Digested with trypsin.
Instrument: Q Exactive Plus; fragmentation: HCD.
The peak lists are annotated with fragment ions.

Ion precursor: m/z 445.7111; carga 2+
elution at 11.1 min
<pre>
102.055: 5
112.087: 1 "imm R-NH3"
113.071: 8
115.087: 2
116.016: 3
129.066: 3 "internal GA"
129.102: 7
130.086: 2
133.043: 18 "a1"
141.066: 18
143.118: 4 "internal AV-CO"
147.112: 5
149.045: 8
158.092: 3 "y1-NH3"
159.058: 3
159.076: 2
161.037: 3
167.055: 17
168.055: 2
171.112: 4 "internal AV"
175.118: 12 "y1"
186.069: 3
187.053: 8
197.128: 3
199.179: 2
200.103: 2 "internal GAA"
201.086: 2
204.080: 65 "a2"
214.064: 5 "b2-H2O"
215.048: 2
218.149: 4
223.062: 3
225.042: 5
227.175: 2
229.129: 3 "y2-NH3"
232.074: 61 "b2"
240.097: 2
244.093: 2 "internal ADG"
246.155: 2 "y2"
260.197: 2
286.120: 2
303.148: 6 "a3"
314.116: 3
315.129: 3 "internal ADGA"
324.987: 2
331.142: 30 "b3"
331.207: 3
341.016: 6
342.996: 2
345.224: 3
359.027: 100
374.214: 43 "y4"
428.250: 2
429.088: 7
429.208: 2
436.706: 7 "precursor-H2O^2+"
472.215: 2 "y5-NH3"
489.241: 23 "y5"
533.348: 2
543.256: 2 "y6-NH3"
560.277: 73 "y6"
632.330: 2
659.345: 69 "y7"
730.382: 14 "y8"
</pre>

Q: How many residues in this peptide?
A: 9 residues long.

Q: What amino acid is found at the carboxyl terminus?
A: Arginine, R.

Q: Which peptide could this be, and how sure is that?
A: C[+57.0215]AVADGAAR
Posterior probability: 99%

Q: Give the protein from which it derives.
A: Uncharacterized protein (AXG93_399s1250, A0A176WL04), residues 775 to 783.

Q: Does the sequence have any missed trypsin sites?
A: Missed cleavages: none.